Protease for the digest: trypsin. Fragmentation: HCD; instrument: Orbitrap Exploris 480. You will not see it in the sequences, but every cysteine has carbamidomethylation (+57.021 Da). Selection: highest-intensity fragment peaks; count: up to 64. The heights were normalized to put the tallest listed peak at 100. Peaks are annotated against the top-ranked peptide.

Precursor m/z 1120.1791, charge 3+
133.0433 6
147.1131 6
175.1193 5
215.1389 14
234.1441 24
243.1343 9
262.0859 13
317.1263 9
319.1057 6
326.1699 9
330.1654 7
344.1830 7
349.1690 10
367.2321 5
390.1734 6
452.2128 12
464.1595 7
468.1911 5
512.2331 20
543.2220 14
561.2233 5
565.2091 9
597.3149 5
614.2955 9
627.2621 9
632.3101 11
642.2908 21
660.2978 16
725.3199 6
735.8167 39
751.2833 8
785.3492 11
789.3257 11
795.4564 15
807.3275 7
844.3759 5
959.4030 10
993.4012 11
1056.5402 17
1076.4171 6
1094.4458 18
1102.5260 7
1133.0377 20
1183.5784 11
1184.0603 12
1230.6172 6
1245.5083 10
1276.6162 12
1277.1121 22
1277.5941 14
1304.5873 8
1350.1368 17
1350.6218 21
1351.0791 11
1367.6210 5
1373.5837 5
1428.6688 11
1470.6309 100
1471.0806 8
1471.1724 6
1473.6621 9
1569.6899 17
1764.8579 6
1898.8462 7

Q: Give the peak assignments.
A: y12 = 1470.63, y12²⁺ = 735.82, y2 = 234.14, y23²⁺ isotope = 1277.11, b6-H2O = 642.29, y4 = 512.23, y20²⁺ = 1133.04, b10 = 1094.45, y24²⁺ = 1350.14, y13 = 1569.69, b6 = 660.30, a2 = 215.14, b5-H2O = 543.22, internal TC = 262.09, y23²⁺ = 1276.62, b9 = 993.40, a6 = 632.31, y13²⁺ = 785.35, y21²⁺ = 1183.58, b7-H2O = 789.33, y3 = 349.17, y10 = 1245.51, b2 = 243.13, b3-H2O = 326.17, internal CGV = 317.13, y5 = 627.26, b12 = 1304.59, internal VTE = 330.17, b3 = 344.18, b7 = 807.33, y16 = 1898.85, internal CGVM(+15.99) = 464.16, C(cam) immonium = 133.04, y1 = 147.11, internal TCG = 319.11, b5 = 561.22, y11 = 1373.58, internal PLGV = 367.23

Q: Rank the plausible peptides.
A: ELTCGVM(+15.99)GETPLGVTEVVPQGHNFYDYDSK
Reliability: high

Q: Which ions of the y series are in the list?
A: y1, y2, y3, y4, y5, y10, y11, y12, y13, y16, y20, y21, y23 and y24.

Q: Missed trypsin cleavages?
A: No site was missed.

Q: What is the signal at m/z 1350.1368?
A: m/z 1350.1368 is identified as y24²⁺, representing the last 24 residues (MGETPLGVTEVVPQGHNFYDYDSK), charge 2+.

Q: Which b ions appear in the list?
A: b2, b3, b5, b6, b7, b9, b10 and b12.